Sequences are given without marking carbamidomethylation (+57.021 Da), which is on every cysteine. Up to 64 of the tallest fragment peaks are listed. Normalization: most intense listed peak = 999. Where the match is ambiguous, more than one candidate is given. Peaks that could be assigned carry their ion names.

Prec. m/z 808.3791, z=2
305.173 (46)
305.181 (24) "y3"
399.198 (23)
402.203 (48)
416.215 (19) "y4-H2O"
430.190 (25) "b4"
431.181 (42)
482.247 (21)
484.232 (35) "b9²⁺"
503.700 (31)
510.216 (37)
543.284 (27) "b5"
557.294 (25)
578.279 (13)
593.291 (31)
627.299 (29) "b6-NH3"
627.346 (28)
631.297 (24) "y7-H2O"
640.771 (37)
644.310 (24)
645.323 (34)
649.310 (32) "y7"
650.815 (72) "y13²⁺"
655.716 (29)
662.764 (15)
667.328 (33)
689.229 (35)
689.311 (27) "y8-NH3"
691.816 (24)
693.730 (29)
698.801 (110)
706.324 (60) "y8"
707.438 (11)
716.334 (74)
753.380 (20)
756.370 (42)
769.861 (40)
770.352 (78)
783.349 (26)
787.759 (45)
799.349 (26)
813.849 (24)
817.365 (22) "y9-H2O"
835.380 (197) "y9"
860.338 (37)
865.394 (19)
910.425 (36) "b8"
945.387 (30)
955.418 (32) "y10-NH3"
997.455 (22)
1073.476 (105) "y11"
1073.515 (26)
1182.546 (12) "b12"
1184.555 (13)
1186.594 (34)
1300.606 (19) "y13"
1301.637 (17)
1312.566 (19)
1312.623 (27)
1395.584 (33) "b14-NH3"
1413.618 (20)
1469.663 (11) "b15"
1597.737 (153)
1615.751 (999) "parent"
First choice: SVENITHEGGGTETGK 99%
Modifications: none; Intensity explained: 55%; Bond coverage: 9 of 15; Protein match: VWFA domain-containing protein (A0A8C9XHF1); Protein positions: 689-704

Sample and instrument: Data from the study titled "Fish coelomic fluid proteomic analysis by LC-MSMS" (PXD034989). Digestion of the proteins employed trypsin. Mass spectrometer: timsTOF Pro.